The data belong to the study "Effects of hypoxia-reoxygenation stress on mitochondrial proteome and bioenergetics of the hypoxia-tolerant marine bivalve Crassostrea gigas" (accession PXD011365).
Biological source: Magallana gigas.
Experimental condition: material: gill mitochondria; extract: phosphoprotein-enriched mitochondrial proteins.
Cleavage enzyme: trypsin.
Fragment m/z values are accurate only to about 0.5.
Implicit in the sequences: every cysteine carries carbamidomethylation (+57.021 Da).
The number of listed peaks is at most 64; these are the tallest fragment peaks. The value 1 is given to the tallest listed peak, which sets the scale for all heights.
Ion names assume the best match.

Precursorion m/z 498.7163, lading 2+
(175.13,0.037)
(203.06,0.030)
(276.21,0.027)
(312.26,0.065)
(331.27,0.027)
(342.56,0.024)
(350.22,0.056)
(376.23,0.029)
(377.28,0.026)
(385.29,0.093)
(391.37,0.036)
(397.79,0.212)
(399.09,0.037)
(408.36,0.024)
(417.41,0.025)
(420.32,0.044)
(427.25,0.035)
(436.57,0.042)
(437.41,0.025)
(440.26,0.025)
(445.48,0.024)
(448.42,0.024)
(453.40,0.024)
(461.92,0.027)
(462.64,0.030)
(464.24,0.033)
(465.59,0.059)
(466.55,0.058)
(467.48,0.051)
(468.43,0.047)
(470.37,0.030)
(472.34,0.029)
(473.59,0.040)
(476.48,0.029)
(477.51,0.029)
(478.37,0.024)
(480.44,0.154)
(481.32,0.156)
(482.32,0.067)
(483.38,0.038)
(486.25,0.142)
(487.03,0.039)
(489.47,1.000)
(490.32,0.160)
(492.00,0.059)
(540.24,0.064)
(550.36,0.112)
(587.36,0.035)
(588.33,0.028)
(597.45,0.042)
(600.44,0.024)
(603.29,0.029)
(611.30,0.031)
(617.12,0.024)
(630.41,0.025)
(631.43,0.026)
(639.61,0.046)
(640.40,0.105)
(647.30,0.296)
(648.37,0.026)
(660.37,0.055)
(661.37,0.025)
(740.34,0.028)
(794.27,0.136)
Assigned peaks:
y5: 550.36
y6: 647.30
y7: 794.27
y7²⁺: 397.79
b2: 203.06
b3: 350.22
y3-H2O: 331.27
a2: 175.13
precursor-H2O²⁺: 489.47
Proposed peptides:
* SDFPNSDSK - almost certain, 98%
Chemical formula: C41H61N11O18
Calculated monoisotopic mass: 995.4196 Da
Intensity explained: 43%
Bonds covered: 3 of 8
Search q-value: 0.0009
Precursor neutral mass: 995.418 Da
Order taken from the database: S1-D2, N5-K9